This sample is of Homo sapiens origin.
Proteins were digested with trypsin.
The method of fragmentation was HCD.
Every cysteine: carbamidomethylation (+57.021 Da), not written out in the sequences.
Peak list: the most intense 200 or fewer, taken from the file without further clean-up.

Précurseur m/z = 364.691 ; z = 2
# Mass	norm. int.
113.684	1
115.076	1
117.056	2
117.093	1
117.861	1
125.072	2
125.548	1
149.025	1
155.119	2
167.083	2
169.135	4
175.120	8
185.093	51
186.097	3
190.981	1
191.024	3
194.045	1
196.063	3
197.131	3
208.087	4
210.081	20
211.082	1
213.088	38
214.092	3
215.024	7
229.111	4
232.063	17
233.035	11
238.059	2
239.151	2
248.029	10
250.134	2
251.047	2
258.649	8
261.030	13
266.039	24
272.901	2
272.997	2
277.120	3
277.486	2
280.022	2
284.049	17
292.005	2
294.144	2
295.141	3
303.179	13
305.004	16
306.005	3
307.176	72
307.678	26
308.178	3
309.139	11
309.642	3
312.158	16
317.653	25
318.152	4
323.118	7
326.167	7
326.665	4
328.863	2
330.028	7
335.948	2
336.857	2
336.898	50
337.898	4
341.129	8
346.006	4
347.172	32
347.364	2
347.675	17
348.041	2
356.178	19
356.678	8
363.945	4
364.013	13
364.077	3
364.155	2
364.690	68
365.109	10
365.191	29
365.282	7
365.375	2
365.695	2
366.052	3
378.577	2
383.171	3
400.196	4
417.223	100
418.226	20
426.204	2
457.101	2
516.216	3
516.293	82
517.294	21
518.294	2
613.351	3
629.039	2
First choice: DPVNQR (95%)
Elemental formula: C29H49N11O11
Theoretical neutral mass: 727.3613 Da
Matched intensity: 58%
Residues whose order the peaks leave open: none
Assigned peaks:
y1: 175.120
y2: 303.179
y3: 417.223
y4: 516.293
y4^2: 258.649
y5: 613.351
y5^2: 307.176
b2: 213.088
b3: 312.158
b4: 426.204
y3-NH3: 400.196
y4-NH3^2: 250.134
b3-H2O: 294.144
a2: 185.093
precursor-NH3^2: 356.178
precursor^2: 364.690
int(PV-CO): 169.135
int(PV): 197.131
a2+i: 186.097
b2+i: 214.092
y5^2+i: 307.678
y5^2+2i: 308.178
precursor-NH3^2+i: 356.678
precursor^2+i: 365.191
precursor^2+2i: 365.695
y3+i: 418.226
y4+i: 517.294
y4+2i: 518.294